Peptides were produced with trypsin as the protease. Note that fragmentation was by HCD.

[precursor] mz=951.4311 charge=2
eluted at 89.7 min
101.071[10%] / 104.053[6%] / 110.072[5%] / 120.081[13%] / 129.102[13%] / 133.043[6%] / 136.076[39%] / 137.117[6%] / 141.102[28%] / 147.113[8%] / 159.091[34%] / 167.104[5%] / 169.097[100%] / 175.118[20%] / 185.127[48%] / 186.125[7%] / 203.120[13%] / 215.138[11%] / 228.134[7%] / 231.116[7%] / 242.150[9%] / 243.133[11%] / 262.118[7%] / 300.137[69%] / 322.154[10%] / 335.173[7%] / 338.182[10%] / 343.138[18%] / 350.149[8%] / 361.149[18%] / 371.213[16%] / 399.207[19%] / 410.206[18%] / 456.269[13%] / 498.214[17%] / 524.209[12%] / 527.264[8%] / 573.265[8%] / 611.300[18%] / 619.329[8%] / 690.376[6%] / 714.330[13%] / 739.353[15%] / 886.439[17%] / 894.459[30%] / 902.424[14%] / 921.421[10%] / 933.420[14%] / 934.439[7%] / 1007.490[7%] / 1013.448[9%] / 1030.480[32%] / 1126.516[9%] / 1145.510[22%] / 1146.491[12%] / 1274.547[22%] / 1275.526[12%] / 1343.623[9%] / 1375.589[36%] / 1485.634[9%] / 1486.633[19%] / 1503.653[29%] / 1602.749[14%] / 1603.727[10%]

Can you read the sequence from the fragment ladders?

Precursor neutral mass is 1900.848 Da (m/z 951.4311, charge state 2+).

y series, C-terminal residue first, counted from water plus a proton (19.018):
y1 175.118: +156.100 = R
y2 338.182: +163.064 = Y
y3 498.214: +160.032 = C(+57.02)
y4 611.300: +113.086 = L/I
y5 739.353: +128.053 = Q
y6 902.424: +163.071 = Y
y7 1030.480: +128.056 = Q
y8 1145.510: +115.030 = D
y9 1274.547: +129.037 = E
y10 1375.589: +101.042 = T
y11 1503.653: +128.064 = Q
The last y ion falls 398.20 short of MH+, which corresponds to a stretch of undetermined residues

We read the b series from the N-terminus, starting from a proton (1.007):
b2 169.097: +168.090 = tentatively A + P, order unknown
b3 300.137: +131.040 = M
b4 399.207: +99.070 = V
b5 527.264: +128.057 = Q

Reading, N- to C-terminus: [168.090 Da]MVQTEDQYQLC(+57.02)YR (unresolved stretches are given as masses). L = Leu or Ile.

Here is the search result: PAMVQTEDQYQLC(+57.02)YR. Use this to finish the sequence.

- PA: calculated 168.090, observed 168.090
The whole peptide comes to 1900.845 Da, against 1900.848 measured.

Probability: 99%
Fragment matches:
169.097  b2
300.137  b3
136.076  immonium Y
1375.589  y10
1030.480  y7
1503.653  y11
141.102  a2
1145.510  y8
1274.547  y9
175.118  y1
1486.633  y11-NH3
399.207  b4
611.300  y4
498.214  y3
371.213  a4
739.353  y5
902.424  y6
1602.749  y12
203.120  internal MV-CO
1146.491  b10-NH3
338.182  y2
101.071  immonium Q
1485.634  y11-H2O
242.150  internal QL
1013.448  y7-NH3
527.264  b5
573.265  y8^2
228.134  internal VQ
231.116  internal MV
133.043  immonium C(cam)
104.053  immonium M